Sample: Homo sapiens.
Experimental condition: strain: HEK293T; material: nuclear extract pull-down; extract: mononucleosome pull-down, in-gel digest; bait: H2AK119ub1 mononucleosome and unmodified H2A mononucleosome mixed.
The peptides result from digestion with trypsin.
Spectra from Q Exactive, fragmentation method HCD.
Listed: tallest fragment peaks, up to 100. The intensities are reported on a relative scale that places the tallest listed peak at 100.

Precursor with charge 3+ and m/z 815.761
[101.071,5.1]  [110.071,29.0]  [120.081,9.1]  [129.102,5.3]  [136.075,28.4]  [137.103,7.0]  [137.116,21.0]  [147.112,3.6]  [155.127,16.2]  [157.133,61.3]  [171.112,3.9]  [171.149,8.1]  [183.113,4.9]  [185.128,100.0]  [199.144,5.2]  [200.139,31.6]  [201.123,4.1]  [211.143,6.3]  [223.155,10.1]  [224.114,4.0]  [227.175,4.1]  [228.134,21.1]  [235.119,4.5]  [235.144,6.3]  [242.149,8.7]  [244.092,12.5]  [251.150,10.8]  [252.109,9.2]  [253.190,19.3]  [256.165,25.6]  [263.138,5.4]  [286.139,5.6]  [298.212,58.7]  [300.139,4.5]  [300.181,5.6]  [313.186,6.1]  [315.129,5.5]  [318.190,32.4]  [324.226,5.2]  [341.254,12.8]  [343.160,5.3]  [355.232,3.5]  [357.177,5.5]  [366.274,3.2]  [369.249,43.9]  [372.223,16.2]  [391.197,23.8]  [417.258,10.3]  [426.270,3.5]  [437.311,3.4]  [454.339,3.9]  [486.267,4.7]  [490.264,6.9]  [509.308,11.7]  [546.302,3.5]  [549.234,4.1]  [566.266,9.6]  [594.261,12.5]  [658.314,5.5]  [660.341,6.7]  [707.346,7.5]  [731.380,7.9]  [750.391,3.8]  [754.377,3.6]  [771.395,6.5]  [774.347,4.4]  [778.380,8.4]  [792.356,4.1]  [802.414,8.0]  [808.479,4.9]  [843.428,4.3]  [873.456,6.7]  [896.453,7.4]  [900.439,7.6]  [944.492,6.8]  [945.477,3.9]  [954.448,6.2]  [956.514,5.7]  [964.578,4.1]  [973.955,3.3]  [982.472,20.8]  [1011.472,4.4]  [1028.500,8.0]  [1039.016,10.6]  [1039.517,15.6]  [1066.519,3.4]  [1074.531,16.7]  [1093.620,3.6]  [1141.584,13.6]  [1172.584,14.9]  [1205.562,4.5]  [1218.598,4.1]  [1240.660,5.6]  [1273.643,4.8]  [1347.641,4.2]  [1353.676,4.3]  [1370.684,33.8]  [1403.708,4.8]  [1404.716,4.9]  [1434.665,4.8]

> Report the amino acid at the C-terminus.
Lysine, symbol K.

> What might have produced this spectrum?
LAIALGDAVNHPTPMAAAANEVYK[Label:13C(6)15N(2)] - 0.99

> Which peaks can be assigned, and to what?
185.128 is b2, 157.133 is a2, 298.212 is b3, 369.249 is b4, 1370.684 is y13, 318.190 is y2, 110.071 is immonium H, 136.075 is immonium Y, 256.165 is internal AIA, 137.116 is y1-H2O, 982.472 is y19 2+, 1074.531 is y21 2+, 155.127 is y1, 1039.517 is y20 2+ isotope, 1172.584 is y11, 341.254 is a4, 244.092 is internal NE, 1039.016 is y20 2+, 417.258 is y3, 252.109 is internal NH, 242.149 is internal ALG, 802.414 is y7, 731.380 is y6, 896.453 is y17 2+, 944.492 is y9, 660.341 is y5, 873.456 is y8, 235.144 is internal VY-CO, 300.181 is y2-H2O, 286.139 is internal LGD, 315.129 is internal ANE, 357.177 is internal ALGD, 263.138 is internal VY, 343.160 is internal NEV, 1273.643 is y12, 235.119 is internal HP, 300.139 is internal PMA, 224.114 is internal NH-CO, 171.112 is internal LG, 754.377 is y14 2+, 546.302 is y4, 355.232 is internal IALG, 973.955 is y19-NH3 2+

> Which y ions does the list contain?
y1, y2, y3, y4, y5, y6, y7, y8, y9, y11, y12, y13, y14, y17, y19, y20 and y21.